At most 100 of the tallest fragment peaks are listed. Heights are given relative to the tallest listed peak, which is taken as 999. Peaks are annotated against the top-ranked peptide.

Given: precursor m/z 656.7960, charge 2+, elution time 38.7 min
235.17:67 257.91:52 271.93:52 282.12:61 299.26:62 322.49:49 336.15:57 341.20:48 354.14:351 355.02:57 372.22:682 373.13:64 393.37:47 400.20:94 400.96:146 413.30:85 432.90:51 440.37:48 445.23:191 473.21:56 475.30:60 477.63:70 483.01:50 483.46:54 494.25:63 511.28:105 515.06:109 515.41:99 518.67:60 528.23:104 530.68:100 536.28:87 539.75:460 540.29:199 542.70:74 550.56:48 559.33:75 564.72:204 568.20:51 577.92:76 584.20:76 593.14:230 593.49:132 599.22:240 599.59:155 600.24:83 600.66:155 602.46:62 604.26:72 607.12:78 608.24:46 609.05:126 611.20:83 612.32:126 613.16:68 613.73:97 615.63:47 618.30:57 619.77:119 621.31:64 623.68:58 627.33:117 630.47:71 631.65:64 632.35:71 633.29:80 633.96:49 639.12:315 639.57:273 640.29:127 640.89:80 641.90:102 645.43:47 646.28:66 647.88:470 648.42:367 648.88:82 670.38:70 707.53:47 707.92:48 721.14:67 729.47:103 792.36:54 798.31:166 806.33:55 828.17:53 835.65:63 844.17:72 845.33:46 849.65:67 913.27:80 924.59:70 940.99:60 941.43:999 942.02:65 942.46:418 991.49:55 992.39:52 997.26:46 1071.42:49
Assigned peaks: 400.20 y3, 515.06 y4, 729.47 y6, 941.43 y8, 539.75 y9^2+, 235.17 b2, 372.22 b3, 584.20 b5, 798.31 b7, 913.27 b8, 612.32 y5-18, 354.14 b3-18, 647.88 p-18^2+, 355.02 b3-18 isotope, 373.13 b3 isotope
Shortlist:
1) SFHPDVDDRQP [99%]
Calculated mass: 1311.5844 Da; Mass error: -5.3 ppm; Backbone bonds with an ion: 5 of 10; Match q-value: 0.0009; Protein match: Mitogen-activated protein kinase (AB1Y20_007228, A0AB34IWJ5); Protein positions: 371-381; Taxon: Prymnesium parvum; Residues the ladder does not order: S1-F2, P4-D5, V6-D7, R9-P11

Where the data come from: Taxonomy: Prymnesium parvum. The enzyme used for digestion was trypsin. Instrument = Orbitrap Fusion; fragmentation = CID. Fragment tolerance: 0.5 m/z.